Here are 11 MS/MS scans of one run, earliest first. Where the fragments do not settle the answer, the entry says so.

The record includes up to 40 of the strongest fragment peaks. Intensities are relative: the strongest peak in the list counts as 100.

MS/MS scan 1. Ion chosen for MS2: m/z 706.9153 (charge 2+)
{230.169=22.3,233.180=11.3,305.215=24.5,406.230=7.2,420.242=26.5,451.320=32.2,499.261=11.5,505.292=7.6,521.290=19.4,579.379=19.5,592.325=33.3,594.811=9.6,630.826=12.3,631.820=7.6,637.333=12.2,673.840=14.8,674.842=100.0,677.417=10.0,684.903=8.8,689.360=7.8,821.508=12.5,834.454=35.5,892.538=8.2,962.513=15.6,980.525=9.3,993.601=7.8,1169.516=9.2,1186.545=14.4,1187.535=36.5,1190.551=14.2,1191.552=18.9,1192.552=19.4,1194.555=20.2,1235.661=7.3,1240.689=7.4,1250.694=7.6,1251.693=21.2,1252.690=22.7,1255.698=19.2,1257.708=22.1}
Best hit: [+304.2071]-DTALEQK[+304.2071], probability 55% or another sequence or form, probability 45%
Measured neutral mass: 1411.816 Da
Peak identities: b5 at 834.454, b3 at 592.325, y1 at 451.320, b1 at 420.242, tag ion at 305.215, y2 at 579.379, b2 at 521.290, b6 at 962.513, y4 at 821.508, y5 at 892.538, y6 at 993.601

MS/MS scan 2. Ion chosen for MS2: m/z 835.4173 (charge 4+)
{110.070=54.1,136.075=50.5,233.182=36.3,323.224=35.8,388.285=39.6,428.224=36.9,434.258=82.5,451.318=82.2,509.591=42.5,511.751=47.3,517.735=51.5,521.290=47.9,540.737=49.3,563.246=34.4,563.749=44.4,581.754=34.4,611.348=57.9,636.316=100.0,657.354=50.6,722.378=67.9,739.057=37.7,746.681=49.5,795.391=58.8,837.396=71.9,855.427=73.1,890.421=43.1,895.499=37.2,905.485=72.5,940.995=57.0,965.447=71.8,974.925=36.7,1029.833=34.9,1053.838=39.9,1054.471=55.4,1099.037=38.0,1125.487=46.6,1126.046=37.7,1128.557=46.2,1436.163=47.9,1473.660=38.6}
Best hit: no reliable match
Measured neutral mass: 3337.640 Da

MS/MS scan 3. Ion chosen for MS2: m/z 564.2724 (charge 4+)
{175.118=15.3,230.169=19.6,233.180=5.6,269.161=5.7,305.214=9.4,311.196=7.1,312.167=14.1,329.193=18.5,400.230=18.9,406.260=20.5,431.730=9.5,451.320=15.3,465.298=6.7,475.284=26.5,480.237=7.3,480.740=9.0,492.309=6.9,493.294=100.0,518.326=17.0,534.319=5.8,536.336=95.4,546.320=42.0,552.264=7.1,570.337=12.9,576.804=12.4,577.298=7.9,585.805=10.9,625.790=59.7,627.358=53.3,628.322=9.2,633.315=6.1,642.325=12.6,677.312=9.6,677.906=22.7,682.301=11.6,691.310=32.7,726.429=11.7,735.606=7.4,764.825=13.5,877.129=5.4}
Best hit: [+304.2071]-RSYVSS[+79.9663]GEMM[+15.9949]VGGLAPGR, probability 40% or [+304.2071]-RSYVS[+79.9663]SGEMM[+15.9949]VGGLAPGR, probability 35% or [+304.2071]-RS[+79.9663]YVSSGEMM[+15.9949]VGGLAPGR, probability 10%
Organism: Homo sapiens
Measured neutral mass: 2253.060 Da
Peak identities under the best match: b8²⁺ at 625.790, y7 at 627.358, b9²⁺ at 691.310, y4 at 400.230, y3 at 329.193, y1 at 175.118, y3-NH3 at 312.167, b10²⁺ at 764.825, y6 at 570.337, b9-H3PO4²⁺ at 642.325, b8-H3PO4²⁺ at 576.804, y8 at 726.429, b9-H2O²⁺ at 682.301, tag ion at 305.214, b7-H2O²⁺ at 552.264

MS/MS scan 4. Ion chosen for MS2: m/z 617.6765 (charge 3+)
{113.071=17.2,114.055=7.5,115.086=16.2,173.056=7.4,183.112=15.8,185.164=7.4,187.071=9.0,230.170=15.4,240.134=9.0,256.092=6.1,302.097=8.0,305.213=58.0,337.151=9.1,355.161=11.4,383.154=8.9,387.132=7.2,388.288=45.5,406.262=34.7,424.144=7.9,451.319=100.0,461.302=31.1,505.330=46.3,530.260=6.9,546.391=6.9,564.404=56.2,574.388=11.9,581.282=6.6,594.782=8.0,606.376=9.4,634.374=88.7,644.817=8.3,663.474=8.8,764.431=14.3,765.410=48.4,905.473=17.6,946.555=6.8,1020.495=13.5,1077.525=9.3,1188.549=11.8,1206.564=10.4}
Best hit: [+304.2071]-TFLS[+79.9663]PEEVLK[+304.2071], probability 55% or [+304.2071]-PVS[+79.9663]DYLEVIK[+304.2071], probability 5% or another sequence or form, probability 40%
Measured neutral mass: 1850.008 Da
Peak identities under the best match: y1 at 451.319, tag ion at 305.213, y2 at 564.404, b1 at 406.262, b7 at 1188.549, y3 at 663.474, y2-H2O at 546.391

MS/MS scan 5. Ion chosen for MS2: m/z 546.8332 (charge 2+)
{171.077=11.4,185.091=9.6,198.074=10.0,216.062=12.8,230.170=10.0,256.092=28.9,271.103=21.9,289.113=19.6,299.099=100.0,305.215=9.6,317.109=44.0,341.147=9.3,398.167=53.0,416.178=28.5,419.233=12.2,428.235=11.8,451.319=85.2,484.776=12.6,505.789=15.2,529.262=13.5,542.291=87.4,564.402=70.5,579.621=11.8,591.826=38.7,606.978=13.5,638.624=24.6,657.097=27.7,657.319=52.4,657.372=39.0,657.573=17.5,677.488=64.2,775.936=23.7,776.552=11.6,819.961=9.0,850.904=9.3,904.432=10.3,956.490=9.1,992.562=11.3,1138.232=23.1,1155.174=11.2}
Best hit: [+42.0106]-ATSNLLK[+304.2071], probability 50% or another sequence or form, probability 50%
Measured neutral mass: 1091.652 Da
Peak identities: y1 at 451.319, y2 at 564.402, y3 at 677.488, b4-H2O at 398.167, b4 at 416.178, b5 at 529.262, tag ion at 305.215

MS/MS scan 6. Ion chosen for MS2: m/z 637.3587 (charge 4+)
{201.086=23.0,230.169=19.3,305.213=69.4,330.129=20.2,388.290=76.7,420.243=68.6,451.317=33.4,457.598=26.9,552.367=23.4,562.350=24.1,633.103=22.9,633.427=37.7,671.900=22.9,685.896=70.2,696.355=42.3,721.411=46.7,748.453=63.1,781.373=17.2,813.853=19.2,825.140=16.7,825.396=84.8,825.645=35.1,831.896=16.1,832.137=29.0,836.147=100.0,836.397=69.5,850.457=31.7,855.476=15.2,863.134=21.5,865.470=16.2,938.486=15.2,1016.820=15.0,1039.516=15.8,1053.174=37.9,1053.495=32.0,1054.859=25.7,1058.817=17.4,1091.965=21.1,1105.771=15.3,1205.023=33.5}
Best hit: no peptide assigned
Measured neutral mass: 2545.406 Da

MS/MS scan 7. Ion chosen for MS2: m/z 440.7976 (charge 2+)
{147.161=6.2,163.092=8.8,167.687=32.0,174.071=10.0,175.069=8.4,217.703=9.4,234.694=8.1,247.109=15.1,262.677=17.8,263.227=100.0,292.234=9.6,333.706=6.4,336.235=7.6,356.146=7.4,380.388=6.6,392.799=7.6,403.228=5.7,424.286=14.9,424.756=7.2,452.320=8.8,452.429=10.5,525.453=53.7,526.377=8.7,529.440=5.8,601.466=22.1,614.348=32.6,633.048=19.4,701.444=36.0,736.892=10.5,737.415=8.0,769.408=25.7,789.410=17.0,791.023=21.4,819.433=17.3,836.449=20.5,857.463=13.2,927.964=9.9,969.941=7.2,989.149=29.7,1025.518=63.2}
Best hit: unknown
Measured neutral mass: 879.581 Da

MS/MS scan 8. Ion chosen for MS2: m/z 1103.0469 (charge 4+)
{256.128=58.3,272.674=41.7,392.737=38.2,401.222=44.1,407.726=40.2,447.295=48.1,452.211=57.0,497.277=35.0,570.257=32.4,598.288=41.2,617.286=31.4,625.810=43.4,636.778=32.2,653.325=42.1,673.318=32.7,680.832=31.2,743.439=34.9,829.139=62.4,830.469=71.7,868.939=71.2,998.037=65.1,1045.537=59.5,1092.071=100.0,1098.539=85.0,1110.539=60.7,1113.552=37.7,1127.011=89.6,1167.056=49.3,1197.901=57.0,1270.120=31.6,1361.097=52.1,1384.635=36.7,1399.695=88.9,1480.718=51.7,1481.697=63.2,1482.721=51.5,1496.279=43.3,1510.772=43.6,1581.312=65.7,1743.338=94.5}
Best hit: no reliable match
Measured neutral mass: 4408.158 Da

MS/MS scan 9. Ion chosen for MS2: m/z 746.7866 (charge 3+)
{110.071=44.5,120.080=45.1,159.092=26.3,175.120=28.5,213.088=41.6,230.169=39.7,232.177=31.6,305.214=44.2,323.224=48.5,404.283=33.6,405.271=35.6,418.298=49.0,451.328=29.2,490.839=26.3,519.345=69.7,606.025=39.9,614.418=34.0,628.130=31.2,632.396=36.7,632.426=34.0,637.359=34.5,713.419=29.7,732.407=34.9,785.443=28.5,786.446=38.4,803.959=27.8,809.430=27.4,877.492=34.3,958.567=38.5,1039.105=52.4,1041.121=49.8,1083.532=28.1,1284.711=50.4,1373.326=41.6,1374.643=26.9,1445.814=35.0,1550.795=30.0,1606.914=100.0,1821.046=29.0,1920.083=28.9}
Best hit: no reliable match
Measured neutral mass: 2237.338 Da

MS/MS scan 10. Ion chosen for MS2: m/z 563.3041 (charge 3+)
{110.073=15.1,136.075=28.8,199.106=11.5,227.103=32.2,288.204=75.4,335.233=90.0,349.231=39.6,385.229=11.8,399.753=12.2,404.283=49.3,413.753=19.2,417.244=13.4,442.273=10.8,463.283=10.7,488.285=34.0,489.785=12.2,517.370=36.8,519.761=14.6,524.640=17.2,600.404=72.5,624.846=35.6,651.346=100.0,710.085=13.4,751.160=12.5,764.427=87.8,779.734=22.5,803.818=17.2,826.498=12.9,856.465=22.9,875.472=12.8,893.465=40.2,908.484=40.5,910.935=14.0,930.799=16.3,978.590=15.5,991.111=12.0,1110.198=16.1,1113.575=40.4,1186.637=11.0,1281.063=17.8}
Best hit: [+304.2071]-VLT[+79.9663]PELYAELR, probability 99%
Theoretical neutral mass: 1686.8918 Da
Bond coverage: 8 of 10
Organism: Homo sapiens
Measured neutral mass: 1686.890 Da
Peak identities: y5 at 651.346, y6 at 764.427, y2 at 288.204, b3-H3PO4 at 600.404, b1 at 404.283, y7 at 893.465, b2 at 517.370, y4 at 488.285, int PE at 227.103, immonium Y at 136.075, y3 at 417.244, b5-H3PO4 at 826.498, y7-H2O at 875.472, int PE-CO at 199.106, y10-H3PO4 at 1186.637

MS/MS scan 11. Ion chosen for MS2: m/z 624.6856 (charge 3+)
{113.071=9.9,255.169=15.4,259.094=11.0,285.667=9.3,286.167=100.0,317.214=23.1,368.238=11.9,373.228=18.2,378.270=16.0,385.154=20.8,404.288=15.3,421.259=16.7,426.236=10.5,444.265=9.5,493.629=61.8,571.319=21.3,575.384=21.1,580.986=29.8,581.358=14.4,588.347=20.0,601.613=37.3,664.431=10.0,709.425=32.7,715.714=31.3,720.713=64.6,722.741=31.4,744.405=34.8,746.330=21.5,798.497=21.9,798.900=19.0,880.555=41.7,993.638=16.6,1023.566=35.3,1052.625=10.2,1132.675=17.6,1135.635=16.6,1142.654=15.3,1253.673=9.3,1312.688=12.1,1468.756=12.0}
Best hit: no confident match
Measured neutral mass: 1871.035 Da

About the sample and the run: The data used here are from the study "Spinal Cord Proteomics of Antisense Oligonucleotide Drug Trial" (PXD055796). The biological source of the sample is Homo sapiens. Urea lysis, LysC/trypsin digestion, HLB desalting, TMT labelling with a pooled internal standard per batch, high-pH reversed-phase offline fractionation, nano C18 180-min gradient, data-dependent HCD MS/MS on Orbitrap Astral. Recorded for this sample: run type: fraction series; material: spinal cord tissue; extract: high-pH reversed-phase peptide fraction; fraction: 60. Protein cleavage by trypsin. Precursors were fragmented using HCD; instrument: Orbitrap Astral.